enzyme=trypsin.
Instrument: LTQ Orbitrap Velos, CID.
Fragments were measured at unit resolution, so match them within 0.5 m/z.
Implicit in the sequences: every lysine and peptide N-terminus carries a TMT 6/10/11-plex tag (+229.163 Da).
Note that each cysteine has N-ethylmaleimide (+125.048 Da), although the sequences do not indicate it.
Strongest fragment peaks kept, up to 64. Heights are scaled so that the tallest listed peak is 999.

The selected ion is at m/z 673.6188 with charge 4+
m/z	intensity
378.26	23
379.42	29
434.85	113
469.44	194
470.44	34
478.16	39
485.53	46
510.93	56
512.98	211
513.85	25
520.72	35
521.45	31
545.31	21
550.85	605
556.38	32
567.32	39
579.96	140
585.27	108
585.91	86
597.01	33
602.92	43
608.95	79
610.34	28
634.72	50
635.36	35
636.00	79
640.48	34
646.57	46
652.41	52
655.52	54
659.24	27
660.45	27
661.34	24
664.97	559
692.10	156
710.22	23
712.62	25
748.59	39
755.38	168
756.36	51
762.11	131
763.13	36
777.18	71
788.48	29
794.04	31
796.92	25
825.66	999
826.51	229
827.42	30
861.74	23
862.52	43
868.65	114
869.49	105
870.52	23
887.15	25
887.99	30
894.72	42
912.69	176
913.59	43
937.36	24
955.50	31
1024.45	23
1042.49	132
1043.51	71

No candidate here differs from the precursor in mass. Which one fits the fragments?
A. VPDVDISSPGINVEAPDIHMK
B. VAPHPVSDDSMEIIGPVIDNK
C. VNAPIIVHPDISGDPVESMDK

Option A.

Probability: 99%
Annotation:
mz,ion
434.85,b6^2
550.85,y13^3
579.96,y14^3
585.27,y8^2
692.10,y10^2
755.38,b5
756.36,b5 isotope
762.11,b13^2
825.66,y13^2
868.65,b6 or y14^2
912.69,y15^2
955.50,b7
1042.49,b8
1043.51,b8 isotope